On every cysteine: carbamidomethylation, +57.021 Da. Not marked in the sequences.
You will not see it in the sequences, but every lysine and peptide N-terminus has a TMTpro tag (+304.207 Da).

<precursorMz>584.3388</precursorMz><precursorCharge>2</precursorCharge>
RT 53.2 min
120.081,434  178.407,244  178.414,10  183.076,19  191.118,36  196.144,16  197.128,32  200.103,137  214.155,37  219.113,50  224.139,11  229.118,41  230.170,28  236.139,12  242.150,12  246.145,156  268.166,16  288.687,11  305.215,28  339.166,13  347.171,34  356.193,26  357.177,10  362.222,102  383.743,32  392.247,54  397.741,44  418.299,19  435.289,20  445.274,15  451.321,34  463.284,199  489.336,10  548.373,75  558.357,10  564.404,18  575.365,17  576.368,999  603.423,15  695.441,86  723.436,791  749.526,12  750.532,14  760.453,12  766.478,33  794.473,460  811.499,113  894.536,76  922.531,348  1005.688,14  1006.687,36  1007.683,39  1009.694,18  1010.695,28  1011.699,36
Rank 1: SALFAQLN, near certain, 99%
PTMs: only the fixed ones; Calculated mass: 1166.6620 Da; Precursor error: +0.9 ppm; Intensity explained: 80%; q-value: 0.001; Protein match: Adenylyl cyclase-associated protein 2 (CAP2, P40123); Species: Homo sapiens; Precursor neutral mass: 1166.663 Da; Order not shown by the fragments: L7-N8
Peaks accounted for:
* 120.081 = F immonium
* 191.118 = internal FA-CO
* 200.103 = internal AQ
* 214.155 = internal QL-CO
* 219.113 = internal FA
* 229.118 = y2-NH3+
* 242.150 = internal QL
* 246.145 = y2+
* 305.215 = cleaved tag
* 347.171 = internal FAQ
* 356.193 = y3-H2O+
* 357.177 = y3-NH3+
* 392.247 = b1+
* 435.289 = a2+
* 445.274 = b2-H2O+
* 463.284 = b2+
* 548.373 = a3+
* 558.357 = b3-H2O+
* 576.368 = b3+
* 695.441 = a4+
* 723.436 = b4+
* 766.478 = a5+
* 794.473 = b5+
* 894.536 = a6+
* 922.531 = b6+

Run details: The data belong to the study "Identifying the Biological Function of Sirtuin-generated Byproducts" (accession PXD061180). The sample under study is from Homo sapiens. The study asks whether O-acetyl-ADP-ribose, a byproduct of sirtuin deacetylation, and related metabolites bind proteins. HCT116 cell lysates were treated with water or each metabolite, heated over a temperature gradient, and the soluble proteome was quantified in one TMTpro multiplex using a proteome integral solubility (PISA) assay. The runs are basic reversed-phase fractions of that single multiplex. The proteins underwent trypsin digestion. Instrument: Orbitrap Fusion Lumos; fragmentation: HCD.